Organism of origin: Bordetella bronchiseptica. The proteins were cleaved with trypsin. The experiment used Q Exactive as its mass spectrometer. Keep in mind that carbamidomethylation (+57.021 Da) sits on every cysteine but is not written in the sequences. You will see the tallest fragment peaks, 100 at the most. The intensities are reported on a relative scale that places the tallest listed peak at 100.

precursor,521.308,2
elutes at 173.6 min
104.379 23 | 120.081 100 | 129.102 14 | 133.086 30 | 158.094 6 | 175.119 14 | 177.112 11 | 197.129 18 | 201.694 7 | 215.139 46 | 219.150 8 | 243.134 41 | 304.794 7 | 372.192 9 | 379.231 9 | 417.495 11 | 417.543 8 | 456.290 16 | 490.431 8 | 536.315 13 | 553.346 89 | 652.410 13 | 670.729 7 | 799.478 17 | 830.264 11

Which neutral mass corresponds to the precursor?
1040.601 Da [(m/z − 1.00728) × 2].

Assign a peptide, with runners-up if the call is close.
  ELFVPPALR: 99%

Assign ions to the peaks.
175.119 is y1 +R, 456.290 is y4 +PAL, 553.346 is y5 +P, 652.410 is y6 +V, 799.478 is y7 +F, 243.134 is b2 +EL, 158.094 is y1-NH3, 536.315 is y5-NH3, 372.192 is b3-H2O, 215.139 is a2, 197.129 is int(VP), 379.231 is int(PPAL), 120.081 is F immonium

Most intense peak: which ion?
The m/z 120.081 peak is F immonium, meaning the immonium ion of phenylalanine.

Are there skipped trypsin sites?
Missed cleavages: none.

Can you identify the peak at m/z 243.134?
At m/z 243.134: b2, corresponding to the first 2 residues (EL), charge 1+.